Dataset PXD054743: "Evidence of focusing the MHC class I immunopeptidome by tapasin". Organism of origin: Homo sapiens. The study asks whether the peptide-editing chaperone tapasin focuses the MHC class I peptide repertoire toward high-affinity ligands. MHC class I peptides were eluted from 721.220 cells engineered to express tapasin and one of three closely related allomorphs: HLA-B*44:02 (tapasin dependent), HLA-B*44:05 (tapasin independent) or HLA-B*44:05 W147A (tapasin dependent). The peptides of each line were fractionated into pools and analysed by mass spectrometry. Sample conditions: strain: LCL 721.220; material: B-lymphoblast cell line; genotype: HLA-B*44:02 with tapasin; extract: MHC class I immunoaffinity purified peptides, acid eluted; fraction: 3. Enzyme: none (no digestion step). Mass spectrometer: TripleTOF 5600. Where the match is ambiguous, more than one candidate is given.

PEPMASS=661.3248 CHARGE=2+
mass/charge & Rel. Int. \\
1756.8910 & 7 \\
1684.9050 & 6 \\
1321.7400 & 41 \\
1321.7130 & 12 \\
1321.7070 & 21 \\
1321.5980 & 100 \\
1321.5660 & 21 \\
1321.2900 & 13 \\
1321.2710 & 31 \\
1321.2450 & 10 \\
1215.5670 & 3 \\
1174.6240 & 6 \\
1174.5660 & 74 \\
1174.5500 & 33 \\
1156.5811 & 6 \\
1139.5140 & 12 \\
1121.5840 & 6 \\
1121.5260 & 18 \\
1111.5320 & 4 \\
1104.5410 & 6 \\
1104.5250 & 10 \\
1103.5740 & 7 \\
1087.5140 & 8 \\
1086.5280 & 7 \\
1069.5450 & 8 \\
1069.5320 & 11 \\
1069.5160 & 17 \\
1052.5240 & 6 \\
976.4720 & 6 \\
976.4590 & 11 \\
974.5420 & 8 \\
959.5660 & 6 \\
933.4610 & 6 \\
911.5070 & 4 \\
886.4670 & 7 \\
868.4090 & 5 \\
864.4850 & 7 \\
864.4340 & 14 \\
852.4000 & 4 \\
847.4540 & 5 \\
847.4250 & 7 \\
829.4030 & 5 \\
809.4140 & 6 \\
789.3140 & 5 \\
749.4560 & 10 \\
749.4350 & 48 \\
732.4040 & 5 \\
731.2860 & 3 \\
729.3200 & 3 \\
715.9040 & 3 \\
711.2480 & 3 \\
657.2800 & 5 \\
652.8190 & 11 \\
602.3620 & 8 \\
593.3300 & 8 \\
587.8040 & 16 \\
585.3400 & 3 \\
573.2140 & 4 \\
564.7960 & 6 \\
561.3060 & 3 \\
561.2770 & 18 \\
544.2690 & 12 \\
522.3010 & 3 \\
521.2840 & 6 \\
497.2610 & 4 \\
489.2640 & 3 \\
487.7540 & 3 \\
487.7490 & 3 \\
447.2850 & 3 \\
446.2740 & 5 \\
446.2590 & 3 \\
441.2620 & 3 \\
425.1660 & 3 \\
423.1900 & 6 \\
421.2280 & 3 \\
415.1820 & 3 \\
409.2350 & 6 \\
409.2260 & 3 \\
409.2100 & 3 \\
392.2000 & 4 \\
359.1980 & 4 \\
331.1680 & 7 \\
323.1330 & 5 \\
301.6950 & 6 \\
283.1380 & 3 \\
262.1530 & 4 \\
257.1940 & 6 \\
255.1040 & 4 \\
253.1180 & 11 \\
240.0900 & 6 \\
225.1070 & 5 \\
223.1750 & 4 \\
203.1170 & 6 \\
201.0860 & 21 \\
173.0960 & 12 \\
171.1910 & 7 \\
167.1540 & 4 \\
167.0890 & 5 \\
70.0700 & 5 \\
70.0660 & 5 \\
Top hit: AEQEDRALRSF
Confidence: firm, 99%
Molecular formula: C55H88N18O20; Calculated mass: 1320.6422 Da; Mass error: -5.4 ppm; Organism: Homo sapiens; Observed mass: 1320.635 Da; Residues whose order the peaks leave open: A1-E2
Peak assignments:
253.1180,y2
409.2260,y3
522.3010,y4
593.3300,y5
749.4350,y6
864.4850,y7
497.2610,y8(2+)
1121.5840,y9
201.0860,b2
573.2140,b5
729.3200,b6
1069.5320,b9
1156.5811,b10
392.2000,y3-NH3
732.4040,y6-NH3
847.4540,y7-NH3
976.4720,y8-NH3
1103.5740,y9-H2O
1104.5410,y9-NH3
1052.5240,b9-NH3
652.8190,p-NH3(2+)